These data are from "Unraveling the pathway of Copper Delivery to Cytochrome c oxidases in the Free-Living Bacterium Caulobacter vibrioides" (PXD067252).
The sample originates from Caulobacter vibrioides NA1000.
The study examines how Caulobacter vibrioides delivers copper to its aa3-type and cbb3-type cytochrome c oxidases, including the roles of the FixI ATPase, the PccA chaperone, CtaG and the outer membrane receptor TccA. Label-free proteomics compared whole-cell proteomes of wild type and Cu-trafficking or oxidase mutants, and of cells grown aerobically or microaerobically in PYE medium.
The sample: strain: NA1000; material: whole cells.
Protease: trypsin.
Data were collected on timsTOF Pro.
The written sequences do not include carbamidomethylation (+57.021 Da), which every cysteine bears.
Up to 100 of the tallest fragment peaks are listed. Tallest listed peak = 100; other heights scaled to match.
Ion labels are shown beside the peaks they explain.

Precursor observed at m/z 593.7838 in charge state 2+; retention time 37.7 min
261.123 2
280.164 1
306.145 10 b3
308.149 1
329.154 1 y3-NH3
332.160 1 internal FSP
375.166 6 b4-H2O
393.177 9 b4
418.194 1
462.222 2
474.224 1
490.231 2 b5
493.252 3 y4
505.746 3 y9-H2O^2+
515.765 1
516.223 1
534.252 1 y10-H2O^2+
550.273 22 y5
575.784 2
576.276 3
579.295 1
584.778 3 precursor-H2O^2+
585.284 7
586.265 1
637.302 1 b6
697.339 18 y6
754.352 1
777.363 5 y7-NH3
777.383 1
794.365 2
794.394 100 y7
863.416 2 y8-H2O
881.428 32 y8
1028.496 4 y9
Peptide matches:
- TGFSPFGFNGR, probability 99%
PTMs: none; Calculated mass: 1185.5567 Da; Bond coverage: 6 of 10; Source protein: TonB-dependent outer membrane receptor (CCNA_01738, A0A0H3C848); Organism: Caulobacter vibrioides; Precursor neutral mass: 1185.553 Da; Stretches of unproven order: T1-G2, F8-R11